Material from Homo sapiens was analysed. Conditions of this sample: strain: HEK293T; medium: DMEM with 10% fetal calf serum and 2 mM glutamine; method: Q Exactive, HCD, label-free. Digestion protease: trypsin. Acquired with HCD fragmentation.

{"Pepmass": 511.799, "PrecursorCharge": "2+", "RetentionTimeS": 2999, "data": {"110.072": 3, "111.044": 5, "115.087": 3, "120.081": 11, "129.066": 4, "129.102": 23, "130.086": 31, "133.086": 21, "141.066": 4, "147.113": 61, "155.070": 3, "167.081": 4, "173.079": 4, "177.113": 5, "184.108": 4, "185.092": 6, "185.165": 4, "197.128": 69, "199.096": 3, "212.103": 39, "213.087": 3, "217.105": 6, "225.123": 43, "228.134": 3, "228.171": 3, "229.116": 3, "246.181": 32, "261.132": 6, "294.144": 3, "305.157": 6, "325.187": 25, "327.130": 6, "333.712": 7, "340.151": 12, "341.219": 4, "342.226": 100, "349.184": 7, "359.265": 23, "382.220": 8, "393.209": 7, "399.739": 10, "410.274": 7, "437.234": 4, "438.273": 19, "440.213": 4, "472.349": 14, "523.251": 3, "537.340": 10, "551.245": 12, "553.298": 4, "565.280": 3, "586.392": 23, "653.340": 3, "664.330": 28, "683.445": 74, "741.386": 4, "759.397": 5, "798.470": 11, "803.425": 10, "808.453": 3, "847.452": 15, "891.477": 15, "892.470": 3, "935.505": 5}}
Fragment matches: {"147.11": "y1", "246.18": "y2", "359.27": "y3", "472.35": "y4", "586.39": "y5", "683.45": "y6", "342.23": "y6^2", "798.47": "y7", "399.74": "y7^2", "225.12": "b2", "340.15": "b3", "551.25": "b5", "664.33": "b6", "129.10": "y1-H2O", "130.09": "y1-NH3", "228.17": "y2-H2O", "333.71": "y6-NH3^2", "759.40": "b7-H2O", "197.13": "a2", "523.25": "a5", "184.11": "PN-CO internal", "185.09": "DP-CO internal", "212.10": "PN internal", "213.09": "DP internal", "228.13": "NL internal", "229.12": "LD internal", "325.19": "PNL internal", "327.13": "DPN internal", "341.22": "NLL internal", "438.27": "PNLL internal", "440.21": "LDPN internal", "537.34": "PNLLV internal"}
Best match: [Gln->pyro-Glu]-QLDPNLLVK
Posterior probability: 99%
Molecular formula: C47H79N11O14
Calculated monoisotopic mass: 1021.5808 Da
Cleavages seen: 7 of 8
Protein match: Trinucleotide repeat-containing gene 6A protein (TNRC6A, Q8NDV7)
Protein positions: 1459-1467
Taxon: Homo sapiens
Order not shown by the fragments: Q1-L2